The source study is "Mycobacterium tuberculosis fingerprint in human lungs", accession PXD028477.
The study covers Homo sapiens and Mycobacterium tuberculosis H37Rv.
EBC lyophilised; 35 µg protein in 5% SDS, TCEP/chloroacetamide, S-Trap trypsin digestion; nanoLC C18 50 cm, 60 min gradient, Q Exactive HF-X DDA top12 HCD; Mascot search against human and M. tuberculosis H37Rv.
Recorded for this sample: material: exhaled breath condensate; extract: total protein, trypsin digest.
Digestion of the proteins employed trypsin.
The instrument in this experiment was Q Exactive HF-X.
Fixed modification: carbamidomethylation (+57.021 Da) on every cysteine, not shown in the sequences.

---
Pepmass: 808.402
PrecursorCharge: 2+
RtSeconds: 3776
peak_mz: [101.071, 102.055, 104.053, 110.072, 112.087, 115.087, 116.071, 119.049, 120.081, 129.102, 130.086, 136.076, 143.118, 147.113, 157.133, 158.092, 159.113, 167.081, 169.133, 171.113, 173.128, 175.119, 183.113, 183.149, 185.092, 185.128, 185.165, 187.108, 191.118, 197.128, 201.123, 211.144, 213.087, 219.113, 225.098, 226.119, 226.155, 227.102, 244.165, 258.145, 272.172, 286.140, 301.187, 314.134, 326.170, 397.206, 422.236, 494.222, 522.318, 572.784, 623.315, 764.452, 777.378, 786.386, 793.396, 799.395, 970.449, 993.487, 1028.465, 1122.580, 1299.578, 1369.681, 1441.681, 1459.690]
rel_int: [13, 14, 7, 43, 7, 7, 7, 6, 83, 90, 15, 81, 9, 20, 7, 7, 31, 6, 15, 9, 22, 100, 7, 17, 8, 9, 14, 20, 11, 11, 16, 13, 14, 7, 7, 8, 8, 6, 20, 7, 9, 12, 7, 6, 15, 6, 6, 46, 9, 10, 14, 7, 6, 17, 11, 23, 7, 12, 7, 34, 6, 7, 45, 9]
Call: no peptide assigned